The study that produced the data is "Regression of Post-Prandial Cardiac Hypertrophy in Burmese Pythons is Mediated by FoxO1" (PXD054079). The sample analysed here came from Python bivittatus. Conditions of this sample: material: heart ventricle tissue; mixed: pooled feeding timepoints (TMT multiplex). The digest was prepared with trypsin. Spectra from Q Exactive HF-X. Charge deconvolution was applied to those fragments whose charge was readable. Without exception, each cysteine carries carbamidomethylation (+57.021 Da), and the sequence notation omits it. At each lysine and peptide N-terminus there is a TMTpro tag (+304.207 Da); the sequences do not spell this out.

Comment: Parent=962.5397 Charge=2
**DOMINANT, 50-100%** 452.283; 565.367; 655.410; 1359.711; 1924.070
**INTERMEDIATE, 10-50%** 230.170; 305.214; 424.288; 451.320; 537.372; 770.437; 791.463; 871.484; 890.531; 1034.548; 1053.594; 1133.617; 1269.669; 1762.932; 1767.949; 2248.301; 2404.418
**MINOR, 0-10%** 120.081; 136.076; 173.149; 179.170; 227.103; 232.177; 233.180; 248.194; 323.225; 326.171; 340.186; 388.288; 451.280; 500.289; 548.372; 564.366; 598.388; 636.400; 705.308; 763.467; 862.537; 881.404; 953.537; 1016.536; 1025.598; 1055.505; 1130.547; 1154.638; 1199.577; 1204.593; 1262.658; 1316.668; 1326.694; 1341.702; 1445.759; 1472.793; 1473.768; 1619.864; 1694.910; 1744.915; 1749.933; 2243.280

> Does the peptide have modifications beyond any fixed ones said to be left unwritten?
No, there is none to report.

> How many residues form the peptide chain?
11 residues long.

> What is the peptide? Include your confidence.
FLPEVYTDGFK
Assignment confidence: secure, 99%
Could also be: n/a

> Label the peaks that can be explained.
451.32 (y1); 598.39 (y2); 655.41 (y3); 770.44 (y4); 871.48 (y5); 1034.55 (y6); 1133.62 (y7); 1262.66 (y8); 1359.71 (y9); 1472.79 (y10); 452.28 (b1); 565.37 (b2); 791.46 (b4); 890.53 (b5); 1053.59 (b6); 1154.64 (b7); 1269.67 (b8); 1326.69 (b9); 1473.77 (b10); 1016.54 (y6-H2O); 1341.70 (y9-H2O); 424.29 (a1); 537.37 (a2); 763.47 (a4); 862.54 (a5); 1025.60 (a6); 1445.76 (a10); 953.54 (p-H2O²⁺); 1924.07 (p); 227.10 (int PE); 326.17 (int PEV); 340.19 (int LPE); 705.31 (int PEVYTD); 120.08 (immonium F); 136.08 (immonium Y); 305.21 (whole tag)

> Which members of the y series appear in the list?
y1, y2, y3, y4, y5, y6, y7, y8, y9 and y10.

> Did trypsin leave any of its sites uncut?
None.